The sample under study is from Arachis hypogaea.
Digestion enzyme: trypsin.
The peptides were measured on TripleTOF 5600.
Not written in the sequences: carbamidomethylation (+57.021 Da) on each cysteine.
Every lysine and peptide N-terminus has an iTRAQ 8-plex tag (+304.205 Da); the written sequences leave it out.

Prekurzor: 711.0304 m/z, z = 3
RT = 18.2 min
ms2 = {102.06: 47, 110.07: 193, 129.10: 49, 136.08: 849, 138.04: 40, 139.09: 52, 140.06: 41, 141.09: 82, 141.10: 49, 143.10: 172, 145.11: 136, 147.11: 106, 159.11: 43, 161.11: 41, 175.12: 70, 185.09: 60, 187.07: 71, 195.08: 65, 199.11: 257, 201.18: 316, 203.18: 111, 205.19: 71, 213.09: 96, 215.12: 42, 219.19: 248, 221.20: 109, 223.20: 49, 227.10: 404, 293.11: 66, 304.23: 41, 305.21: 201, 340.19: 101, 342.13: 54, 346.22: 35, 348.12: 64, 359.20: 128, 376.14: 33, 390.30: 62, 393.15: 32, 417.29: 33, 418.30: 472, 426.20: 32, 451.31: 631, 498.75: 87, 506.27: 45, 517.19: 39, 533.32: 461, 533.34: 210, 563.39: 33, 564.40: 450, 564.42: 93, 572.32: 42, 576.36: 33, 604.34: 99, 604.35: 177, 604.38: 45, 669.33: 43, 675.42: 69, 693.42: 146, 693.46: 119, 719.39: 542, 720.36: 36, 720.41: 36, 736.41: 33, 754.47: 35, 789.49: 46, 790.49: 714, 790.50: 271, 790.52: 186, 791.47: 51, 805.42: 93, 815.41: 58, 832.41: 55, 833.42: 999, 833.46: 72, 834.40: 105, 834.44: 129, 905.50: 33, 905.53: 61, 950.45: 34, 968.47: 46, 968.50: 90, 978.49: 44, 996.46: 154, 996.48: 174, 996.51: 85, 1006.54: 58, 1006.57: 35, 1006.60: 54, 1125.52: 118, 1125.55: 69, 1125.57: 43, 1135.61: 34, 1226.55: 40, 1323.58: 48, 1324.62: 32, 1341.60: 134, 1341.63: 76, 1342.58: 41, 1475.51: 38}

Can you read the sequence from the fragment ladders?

From precursor m/z 711.0304 and charge 3+, the neutral mass comes to 2130.069 Da.

Start at 19.018 (water plus a proton) and follow the y series from the C-terminus:
y1 451.31: +432.29 = K(+304.21)
y2 564.40: +113.09 = L/I
y4 790.50: +226.10 = perhaps E + P (order unknown)
y5 905.53: +115.03 = D
y6 1006.57: +101.04 = T
y7 1135.61: +129.04 = E
Interval from the last y ion to the full peptide (MH+): 995.47 = a stretch that the mass alone does not identify

b series, read from the N-terminus, starting from a proton (1.007):
b1 418.30: +417.29 = L/I with the terminal +304.21
b2 533.32: +115.02 = D
b3 604.35: +71.03 = A
b4 719.39: +115.04 = D
b5 833.42: +114.03 = N
b6 996.48: +163.06 = Y
b8 1226.55: +230.07 = tentatively D + D

Result: LDADNYETD<gap 226.10>LK, incomplete where a mass is shown. Leu and Ile weigh the same, so both are written L.

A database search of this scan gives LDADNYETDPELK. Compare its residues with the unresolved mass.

226.10: PE, 226.095 by calculation
The peptide's calculated mass is 2130.094 Da.

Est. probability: 0.99
Assigned peaks:
833.42  b5
136.08  imm(Y)
451.31  y1
719.39  b4
418.30  b1
533.32  b2
564.40  y2
790.50  y4
305.21  whole tag
604.35  b3
996.48  b6
1341.60  b9
340.19  internal PEL
187.07  internal DA
675.42  y3-H2O
1125.55  b7
293.11  internal YE
390.30  a1
905.53  y5
815.41  b5-H2O
1323.58  b9-H2O
978.49  b6-H2O
1226.55  b8
1006.57  y6
1135.61  y7
576.36  a3